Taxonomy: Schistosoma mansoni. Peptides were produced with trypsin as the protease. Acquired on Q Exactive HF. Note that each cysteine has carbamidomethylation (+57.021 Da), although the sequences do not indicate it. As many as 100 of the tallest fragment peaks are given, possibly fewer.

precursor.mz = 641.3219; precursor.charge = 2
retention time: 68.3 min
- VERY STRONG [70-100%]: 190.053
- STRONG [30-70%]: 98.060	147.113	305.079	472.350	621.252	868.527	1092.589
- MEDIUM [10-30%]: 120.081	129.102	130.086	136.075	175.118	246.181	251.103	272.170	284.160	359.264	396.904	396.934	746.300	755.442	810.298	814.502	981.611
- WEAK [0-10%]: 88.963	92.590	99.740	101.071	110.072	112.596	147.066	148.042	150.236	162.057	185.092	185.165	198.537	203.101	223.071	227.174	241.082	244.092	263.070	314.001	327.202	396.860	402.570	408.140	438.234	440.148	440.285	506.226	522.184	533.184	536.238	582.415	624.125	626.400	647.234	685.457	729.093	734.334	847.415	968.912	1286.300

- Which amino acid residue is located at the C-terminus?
  Lysine (K).

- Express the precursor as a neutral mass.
  1280.629 Da, calculated as (m/z − 1.00728) × 2.

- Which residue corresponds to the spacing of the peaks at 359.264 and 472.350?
  The observed gap, 113.086, agrees with the residue mass of leucine or isoleucine (L/I), 113.084.

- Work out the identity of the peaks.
  147.113: y1 +K; 246.181: y2 +V; 359.264: y3 +L; 472.350: y4 +L; 685.457: y6 +NV; 814.502: y7 +E; 1092.589: y9 +DY; 190.053: b1 +[Acetyl]-M[Oxidation]; 305.079: b2 +D; 810.298: b6; 129.102: y1-H2O; 130.086: y1-NH3; 241.082: b2-CH4SO; 533.184: b4-CH4SO; 647.234: b5-CH4SO; 746.300: b6-CH4SO; 162.057: a1; 440.148: a3; 327.202: int(NVL); 408.140: int(DYE); 440.285: int(NVLL); 506.226: int(YENV); 522.184: int(DYEN); 136.075: immonium Y

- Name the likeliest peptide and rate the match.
  [Acetyl]-M[Oxidation]DYENVLLVK
P(correct): 99%
Likely co-fragmented peptide: TTVLLEQLIPR (2+, m/z 641.89): 175.118: y1; 203.101: b2; 272.170: y2; 626.400: y5; 755.442: y6; 868.527: y7; 981.611: y8